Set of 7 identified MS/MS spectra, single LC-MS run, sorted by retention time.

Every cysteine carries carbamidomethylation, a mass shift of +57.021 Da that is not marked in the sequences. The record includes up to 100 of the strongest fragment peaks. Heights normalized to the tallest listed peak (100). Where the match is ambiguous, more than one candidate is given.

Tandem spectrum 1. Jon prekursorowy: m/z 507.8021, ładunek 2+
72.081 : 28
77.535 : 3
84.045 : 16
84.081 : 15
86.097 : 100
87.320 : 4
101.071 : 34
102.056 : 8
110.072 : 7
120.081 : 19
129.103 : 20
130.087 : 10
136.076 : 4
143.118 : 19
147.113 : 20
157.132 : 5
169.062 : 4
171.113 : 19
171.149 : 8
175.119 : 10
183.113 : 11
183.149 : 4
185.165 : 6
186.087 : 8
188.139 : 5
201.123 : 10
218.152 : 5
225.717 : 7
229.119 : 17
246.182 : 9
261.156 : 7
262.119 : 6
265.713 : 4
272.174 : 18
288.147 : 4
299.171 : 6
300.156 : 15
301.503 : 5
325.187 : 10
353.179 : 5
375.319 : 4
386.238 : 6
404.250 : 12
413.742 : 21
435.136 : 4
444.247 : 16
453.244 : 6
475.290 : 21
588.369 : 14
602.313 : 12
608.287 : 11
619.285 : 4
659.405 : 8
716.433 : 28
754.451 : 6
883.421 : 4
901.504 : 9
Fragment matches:
y(1) 147.11
y(2) 246.18
y(4) 404.25
y(5) 475.29
y(6) 588.37
y(7) 659.41
y(8) 716.43
y(10) 901.50
b(2) 171.11
b(3) 299.17
y(1)-18 129.10
y(1)-17 130.09
y(4)-18 386.24
y(9)-18^2+ 413.74
a(2) 143.12
int(TV-18) 183.11
int(GQ) 186.09
int(TV) 201.12
immonium V 72.08
immonium Q-17 84.05
immonium K-17 84.08
immonium L/I 86.10
immonium Q 101.07
Interpretation: LGQGALAGTVK
Posterior probability: 0.99
Runners-up: none
Formula: C44H79N13O14
Precursor error: +2.7 ppm
Observed mass: 1013.590 Da
Residues the ladder does not order: G8-T9

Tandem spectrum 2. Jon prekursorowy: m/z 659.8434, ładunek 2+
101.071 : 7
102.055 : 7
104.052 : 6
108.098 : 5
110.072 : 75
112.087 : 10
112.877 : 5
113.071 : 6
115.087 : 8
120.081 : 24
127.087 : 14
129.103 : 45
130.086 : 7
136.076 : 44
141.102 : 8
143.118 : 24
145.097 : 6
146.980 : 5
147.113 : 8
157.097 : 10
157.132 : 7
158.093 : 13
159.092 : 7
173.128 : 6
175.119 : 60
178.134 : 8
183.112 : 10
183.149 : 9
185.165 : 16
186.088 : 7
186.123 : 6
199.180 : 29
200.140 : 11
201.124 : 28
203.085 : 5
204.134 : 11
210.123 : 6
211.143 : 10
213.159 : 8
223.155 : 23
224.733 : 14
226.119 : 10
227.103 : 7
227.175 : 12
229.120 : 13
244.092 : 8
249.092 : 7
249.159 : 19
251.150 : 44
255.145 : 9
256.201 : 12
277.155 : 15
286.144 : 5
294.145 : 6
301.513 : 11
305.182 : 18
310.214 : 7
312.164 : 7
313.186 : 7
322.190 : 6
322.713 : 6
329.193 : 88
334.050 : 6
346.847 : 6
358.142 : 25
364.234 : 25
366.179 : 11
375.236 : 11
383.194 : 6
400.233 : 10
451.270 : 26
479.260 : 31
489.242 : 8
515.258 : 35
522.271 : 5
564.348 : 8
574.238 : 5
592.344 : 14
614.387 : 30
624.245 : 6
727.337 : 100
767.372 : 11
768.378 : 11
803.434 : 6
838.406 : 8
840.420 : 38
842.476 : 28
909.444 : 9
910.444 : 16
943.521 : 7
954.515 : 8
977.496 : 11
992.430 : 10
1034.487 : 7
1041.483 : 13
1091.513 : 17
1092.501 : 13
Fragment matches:
y(1) 147.11
y(2) 204.13
y(3) 305.18
y(6) 614.39
y(8) 842.48
y(9) 943.52
b(2) 229.12
y(1)-18 129.10
y(1)-17 130.09
y(2)-18 186.12
b(3)-18 358.14
a(1) 102.06
a(2) 201.12
immonium M 104.05
Interpretation: EVM[Oxidation]TPMPLVTGK
Posterior probability: 0.90
Runners-up: none
Formula: C57H99N13O18S2
Precursor error: +3.8 ppm
Taxon: Streptomyces peucetius
Observed mass: 1317.672 Da
Residues the ladder does not order: E1-V2, P5-M6, P7-V9
Likely also present: IDLHLPDADGPR [z=2] - y(1) 175.12, y(3) 329.19, b(4) 479.26, y(5) 515.26, b(5) 592.34, y(7) 727.34, y(8) 840.42

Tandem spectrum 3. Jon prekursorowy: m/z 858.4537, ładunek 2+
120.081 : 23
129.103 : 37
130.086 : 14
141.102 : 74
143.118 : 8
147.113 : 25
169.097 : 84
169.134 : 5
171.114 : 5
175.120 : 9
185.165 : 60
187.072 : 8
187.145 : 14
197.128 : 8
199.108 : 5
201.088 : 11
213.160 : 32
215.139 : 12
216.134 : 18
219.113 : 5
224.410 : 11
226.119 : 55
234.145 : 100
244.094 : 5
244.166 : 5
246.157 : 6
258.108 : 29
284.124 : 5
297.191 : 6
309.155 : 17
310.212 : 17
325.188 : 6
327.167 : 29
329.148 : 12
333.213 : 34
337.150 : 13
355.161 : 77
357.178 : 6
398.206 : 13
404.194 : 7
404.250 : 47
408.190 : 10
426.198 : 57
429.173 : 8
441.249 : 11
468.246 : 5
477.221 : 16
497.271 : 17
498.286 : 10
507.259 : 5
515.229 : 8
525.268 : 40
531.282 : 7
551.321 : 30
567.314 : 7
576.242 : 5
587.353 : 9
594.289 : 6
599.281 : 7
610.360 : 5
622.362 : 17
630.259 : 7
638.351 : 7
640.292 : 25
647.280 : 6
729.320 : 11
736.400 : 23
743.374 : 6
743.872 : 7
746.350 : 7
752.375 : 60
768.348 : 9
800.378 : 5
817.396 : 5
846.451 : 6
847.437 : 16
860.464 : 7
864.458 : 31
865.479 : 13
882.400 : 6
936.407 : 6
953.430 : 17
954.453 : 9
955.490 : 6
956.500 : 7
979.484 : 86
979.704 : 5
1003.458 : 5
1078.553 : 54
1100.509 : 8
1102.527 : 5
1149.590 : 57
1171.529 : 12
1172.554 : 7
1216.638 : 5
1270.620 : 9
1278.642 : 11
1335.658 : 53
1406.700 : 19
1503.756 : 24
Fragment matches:
y(1) 147.11
y(2) 234.15
y(3) 333.21
y(4) 404.25
y(5) 551.32
y(6) 622.36
y(7) 736.40
y(8) 864.46
y(9) 979.48
y(10) 1078.55
y(11) 1149.59
y(12) 1278.64
y(13) 1335.66
y(14) 1406.70
y(15) 1503.76
y(15)^2+ 752.38
b(2) 213.16
b(3) 310.21
b(6) 567.31
b(7) 638.35
y(1)-18 129.10
y(1)-17 130.09
y(2)-18 216.13
y(8)-18 846.45
y(8)-17 847.44
y(15)-18^2+ 743.37
a(2) 185.17
a(7) 610.36
int(PA-28) 141.10
int(AV-28) 143.12
int(PA) 169.10
int(AV) 171.11
int(GE) 187.07
int(EA) 201.09
int(AF) 219.11
int(PAG) 226.12
int(DQ) 244.09
int(AGE) 258.11
int(AGEA) 329.15
int(PAGE) 355.16
int(GEAV) 357.18
int(NAFA) 404.19
int(PAGEA) 426.20
int(DQNA) 429.17
int(PAGEAV) 525.27
immonium F 120.08
y(15)-18^2+ M+1 743.87
Interpretation: VLPAGEAVDQNAFAVSK
Posterior probability: 0.99
Runners-up: none
Formula: C76H122N20O25
Precursor error: +2.2 ppm
Observed mass: 1714.893 Da
Residues the ladder does not order: V1-L2

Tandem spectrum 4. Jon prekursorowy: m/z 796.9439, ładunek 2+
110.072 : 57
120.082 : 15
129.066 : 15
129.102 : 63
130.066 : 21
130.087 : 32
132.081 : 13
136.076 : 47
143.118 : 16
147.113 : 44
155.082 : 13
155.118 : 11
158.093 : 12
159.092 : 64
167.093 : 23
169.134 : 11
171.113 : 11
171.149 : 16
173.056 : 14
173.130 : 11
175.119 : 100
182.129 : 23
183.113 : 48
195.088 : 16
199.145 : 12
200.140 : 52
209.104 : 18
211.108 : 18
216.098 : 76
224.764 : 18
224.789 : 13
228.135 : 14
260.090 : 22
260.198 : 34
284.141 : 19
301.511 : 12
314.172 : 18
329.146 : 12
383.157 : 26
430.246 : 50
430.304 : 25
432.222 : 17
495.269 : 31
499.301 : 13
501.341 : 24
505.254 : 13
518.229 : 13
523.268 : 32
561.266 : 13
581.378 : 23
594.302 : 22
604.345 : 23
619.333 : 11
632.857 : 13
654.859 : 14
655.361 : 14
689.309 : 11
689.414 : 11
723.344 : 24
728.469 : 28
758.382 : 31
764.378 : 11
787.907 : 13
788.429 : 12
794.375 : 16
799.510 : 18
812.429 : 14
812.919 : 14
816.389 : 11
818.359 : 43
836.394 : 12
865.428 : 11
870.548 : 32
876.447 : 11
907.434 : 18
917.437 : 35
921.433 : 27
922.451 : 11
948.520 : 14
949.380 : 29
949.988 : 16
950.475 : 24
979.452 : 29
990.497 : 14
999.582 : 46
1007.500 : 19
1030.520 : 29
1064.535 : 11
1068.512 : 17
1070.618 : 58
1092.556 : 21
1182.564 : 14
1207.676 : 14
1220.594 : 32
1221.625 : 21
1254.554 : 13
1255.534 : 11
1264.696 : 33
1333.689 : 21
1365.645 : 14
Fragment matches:
y(1) 147.11
y(2) 260.20
y(4) 430.30
y(5) 501.34
y(8) 728.47
y(9) 799.51
y(10) 870.55
y(11) 999.58
y(12) 1070.62
y(13) 1207.68
y(13)^2+ 604.35
y(14) 1264.70
y(14)^2+ 632.86
b(2) 216.10
b(5) 523.27
b(6) 594.30
b(7) 723.34
b(8) 794.38
b(9) 865.43
b(10) 922.45
b(11) 979.45
b(12) 1092.56
b(14) 1220.59
b(15) 1333.69
y(1)-18 129.10
y(1)-17 130.09
b(5)-18 505.25
a(5) 495.27
prec-17^2+ 788.43
int(GGI) 228.14
int(EAAG) 329.15
immonium H 110.07
Interpretation: TNIGHAEAAGGIAGLIK
Posterior probability: 0.85
Runners-up: TNIGHAEAAGGLAGLIK - 0.15
These differ only by I and L, which have the same mass.
Formula: C69H117N21O22
Precursor error: +3.2 ppm
Taxon: Streptomyces peucetius
Observed mass: 1591.873 Da
Residues the ladder does not order: T1-N2

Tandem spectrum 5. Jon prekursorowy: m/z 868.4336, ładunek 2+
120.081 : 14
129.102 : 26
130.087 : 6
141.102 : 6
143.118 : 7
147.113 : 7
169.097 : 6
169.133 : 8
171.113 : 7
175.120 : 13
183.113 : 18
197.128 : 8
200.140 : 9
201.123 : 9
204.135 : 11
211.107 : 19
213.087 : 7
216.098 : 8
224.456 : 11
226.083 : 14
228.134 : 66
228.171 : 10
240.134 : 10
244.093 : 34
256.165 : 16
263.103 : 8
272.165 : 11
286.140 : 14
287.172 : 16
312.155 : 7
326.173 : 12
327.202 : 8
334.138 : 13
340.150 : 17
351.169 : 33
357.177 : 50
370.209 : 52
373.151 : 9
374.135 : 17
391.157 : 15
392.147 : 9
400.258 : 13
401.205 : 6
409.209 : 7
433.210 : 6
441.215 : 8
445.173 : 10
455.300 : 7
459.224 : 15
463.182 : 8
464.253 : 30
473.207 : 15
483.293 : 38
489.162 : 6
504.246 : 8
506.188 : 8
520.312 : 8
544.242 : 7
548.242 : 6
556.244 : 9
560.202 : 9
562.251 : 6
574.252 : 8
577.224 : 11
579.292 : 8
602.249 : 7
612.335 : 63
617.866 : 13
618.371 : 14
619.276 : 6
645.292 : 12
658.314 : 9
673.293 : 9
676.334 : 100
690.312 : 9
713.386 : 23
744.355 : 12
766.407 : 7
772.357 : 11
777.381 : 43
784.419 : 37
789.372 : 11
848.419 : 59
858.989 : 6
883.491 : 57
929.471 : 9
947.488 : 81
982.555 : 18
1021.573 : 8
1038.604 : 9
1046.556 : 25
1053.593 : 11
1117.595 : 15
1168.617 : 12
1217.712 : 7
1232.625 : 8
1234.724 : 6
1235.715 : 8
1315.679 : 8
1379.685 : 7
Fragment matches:
y(1) 147.11
y(2) 204.14
y(3) 351.17
y(4) 464.25
y(6) 676.33
y(7) 777.38
y(8) 848.42
y(9) 947.49
y(10) 1046.56
y(11) 1117.60
y(12) 1232.63
y(13) 1379.69
b(2) 228.13
b(3) 357.18
b(4) 504.25
b(5) 619.28
b(6) 690.31
b(7) 789.37
y(1)-18 129.10
y(1)-17 130.09
y(3)-64 287.17
y(4)-64 400.26
y(5)-17 562.25
y(6)-64 612.34
y(7)-64 713.39
y(8)-64 784.42
y(9)-64 883.49
y(9)-18 929.47
y(10)-64 982.56
y(11)-64 1053.59
y(12)-64 1168.62
b(2)-17 211.11
b(3)-17 340.15
b(5)-17 602.25
b(7)-17 772.36
a(2) 200.14
int(AV-28) 143.12
int(AV) 171.11
int(PD) 213.09
int(NE-28) 216.10
int(NE-18) 226.08
int(NE) 244.09
int(FD) 263.10
int(DAV) 286.14
int(PDL) 326.17
int(FDA) 334.14
int(EFD-18) 374.14
int(EFD) 392.15
int(FDAV) 433.21
int(EFDA) 463.18
int(PDLM[Oxidation]) 473.21
int(NEFD) 506.19
immonium F 120.08
Interpretation: LNEFDAVVATPDLM[Oxidation]GK
Posterior probability: 0.99
Runners-up: none
Formula: C76H122N18O26S
Precursor error: +1.6 ppm
Taxon: Streptomyces peucetius
Observed mass: 1734.853 Da
Residues the ladder does not order: L1-N2, P11-D12

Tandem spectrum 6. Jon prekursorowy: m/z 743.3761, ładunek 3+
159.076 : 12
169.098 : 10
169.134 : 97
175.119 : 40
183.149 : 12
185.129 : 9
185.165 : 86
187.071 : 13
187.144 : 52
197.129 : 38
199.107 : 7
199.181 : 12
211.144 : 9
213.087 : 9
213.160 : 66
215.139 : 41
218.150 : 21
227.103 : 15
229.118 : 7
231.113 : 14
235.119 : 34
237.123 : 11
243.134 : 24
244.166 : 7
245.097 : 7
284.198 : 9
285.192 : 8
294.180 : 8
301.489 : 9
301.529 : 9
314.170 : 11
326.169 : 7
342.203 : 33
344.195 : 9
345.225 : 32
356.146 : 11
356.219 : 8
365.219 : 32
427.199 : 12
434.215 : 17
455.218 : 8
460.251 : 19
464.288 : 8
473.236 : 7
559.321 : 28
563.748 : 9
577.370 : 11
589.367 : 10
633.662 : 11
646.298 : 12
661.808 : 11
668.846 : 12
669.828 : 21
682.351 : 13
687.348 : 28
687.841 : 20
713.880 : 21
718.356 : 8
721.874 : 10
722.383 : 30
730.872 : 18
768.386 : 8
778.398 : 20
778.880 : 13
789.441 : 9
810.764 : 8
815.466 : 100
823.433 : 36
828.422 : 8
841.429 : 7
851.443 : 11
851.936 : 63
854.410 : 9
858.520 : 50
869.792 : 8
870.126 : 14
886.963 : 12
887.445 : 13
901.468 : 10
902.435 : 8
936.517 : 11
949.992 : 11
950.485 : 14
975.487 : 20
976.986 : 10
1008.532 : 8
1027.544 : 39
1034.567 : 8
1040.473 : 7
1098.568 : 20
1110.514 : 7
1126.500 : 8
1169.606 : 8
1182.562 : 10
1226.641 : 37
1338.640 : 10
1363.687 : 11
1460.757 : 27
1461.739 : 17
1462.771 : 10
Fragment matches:
y(2) 218.15
y(3) 365.22
y(4) 464.29
y(5) 577.37
y(13)^2+ 713.88
y(14)^2+ 778.40
y(15)^2+ 851.94
y(16)^2+ 901.47
y(17)^2+ 949.99
y(17)^3+ 633.66
b(4) 427.20
a(2) 231.11
y(17)^2+ M+1 950.49
Interpretation: [Gln->pyro-Glu]-QFAPVFEGASERHPDLVFAK
Posterior probability: 0.90
Runners-up: none
Formula: C104H150N26O29
Precursor error: +0.1 ppm
Observed mass: 2227.106 Da
Residues the ladder does not order: Q1-A3, G8-D15, A19-K20

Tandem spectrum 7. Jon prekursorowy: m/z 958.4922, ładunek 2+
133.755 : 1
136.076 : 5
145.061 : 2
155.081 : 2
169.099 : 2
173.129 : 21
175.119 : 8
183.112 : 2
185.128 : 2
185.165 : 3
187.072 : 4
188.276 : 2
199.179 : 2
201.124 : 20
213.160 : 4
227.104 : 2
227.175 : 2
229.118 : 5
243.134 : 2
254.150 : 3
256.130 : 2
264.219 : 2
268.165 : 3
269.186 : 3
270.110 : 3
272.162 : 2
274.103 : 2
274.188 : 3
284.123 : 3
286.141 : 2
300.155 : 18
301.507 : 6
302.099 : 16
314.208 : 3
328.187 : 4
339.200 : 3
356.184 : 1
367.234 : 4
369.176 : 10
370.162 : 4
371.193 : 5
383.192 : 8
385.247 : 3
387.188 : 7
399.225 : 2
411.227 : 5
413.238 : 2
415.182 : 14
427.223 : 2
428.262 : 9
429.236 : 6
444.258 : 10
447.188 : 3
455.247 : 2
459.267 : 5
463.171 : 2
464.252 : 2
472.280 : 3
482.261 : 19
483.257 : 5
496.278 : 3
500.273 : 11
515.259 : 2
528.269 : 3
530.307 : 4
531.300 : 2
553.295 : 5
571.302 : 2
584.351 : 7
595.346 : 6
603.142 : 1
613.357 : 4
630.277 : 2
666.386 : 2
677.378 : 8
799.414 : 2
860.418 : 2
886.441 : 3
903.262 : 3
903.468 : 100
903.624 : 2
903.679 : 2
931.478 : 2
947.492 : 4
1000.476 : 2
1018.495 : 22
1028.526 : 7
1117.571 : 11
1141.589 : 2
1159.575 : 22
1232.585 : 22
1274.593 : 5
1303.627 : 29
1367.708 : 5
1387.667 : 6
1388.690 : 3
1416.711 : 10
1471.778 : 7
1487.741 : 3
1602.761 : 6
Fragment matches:
y(1) 175.12
y(2) 274.19
y(4) 459.27
y(5) 530.31
y(6) 677.38
y(8) 903.47
y(9) 1018.50
y(10) 1117.57
y(11) 1232.59
y(12) 1303.63
y(13) 1416.71
y(14) 1487.74
y(15) 1602.76
b(2) 201.12
b(3) 314.21
b(4) 429.24
b(5) 500.27
b(6) 613.36
b(8) 799.41
y(8)-17 886.44
y(9)-18 1000.48
b(2)-18 183.11
b(4)-18 411.23
b(5)-18 482.26
b(6)-18 595.35
b(7)-18 666.39
a(2) 173.13
a(5) 472.28
int(AL) 185.13
int(VI-28) 185.17
int(DA) 187.07
int(VI) 213.16
int(PE) 227.10
int(ID) 229.12
int(ADV) 286.14
int(IDA) 300.16
int(VID) 328.19
int(DALA) 371.19
int(VIDA) 399.23
int(IDAL) 413.24
Interpretation: TVIDALADVDPEFAGQVR
Posterior probability: 0.99
Runners-up: none
Formula: C84H134N22O29
Precursor error: +0.6 ppm
Observed mass: 1914.970 Da
Residues the ladder does not order: T1-V2, P11-E12, G15-Q16

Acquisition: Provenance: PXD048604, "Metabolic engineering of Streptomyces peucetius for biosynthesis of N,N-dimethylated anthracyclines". Taxon: Streptomyces peucetius subsp. caesius. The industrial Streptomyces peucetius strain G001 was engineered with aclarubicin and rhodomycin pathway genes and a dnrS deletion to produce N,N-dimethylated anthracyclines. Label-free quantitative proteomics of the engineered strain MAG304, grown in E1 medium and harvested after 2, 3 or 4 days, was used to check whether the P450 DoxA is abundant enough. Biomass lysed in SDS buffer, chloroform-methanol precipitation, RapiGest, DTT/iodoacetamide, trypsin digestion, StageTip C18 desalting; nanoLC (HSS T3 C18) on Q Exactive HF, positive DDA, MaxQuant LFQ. The proteins were cleaved with trypsin. Mass spectrometer: Q Exactive HF. Fragmentation method: HCD.